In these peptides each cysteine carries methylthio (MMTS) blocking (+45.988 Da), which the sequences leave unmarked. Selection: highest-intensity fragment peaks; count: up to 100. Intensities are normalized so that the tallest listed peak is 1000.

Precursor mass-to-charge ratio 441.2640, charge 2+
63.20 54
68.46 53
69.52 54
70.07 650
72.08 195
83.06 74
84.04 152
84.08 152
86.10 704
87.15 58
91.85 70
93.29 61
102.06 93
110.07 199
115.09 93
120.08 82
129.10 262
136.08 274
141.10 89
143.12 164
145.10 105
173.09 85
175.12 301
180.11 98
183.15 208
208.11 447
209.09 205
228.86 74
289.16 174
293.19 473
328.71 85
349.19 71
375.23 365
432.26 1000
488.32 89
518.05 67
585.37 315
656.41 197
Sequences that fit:
1. QPAPLSLR	almost certain, 99%
Calculated monoisotopic mass: 880.5131 Da
Matched intensity: 63%
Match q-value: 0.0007
Observed mass: 880.513 Da
Residues whose order the peaks leave open: Q1-P2, S6-L7
Assignments:
432.26,parent-H2O(2+)
86.10,Imm-L/I
70.07,Imm-P
293.19,y5(2+)
208.11,b2-H2O
375.23,y3
585.37,y5
175.12,y1
209.09,b2-NH3
656.41,y6
84.04,Imm-Q-NH3
488.32,y4
328.71,y6(2+)

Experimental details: Organism(s): Diaphorina citri. The sample was digested using trypsin. MS instrument: Q Exactive.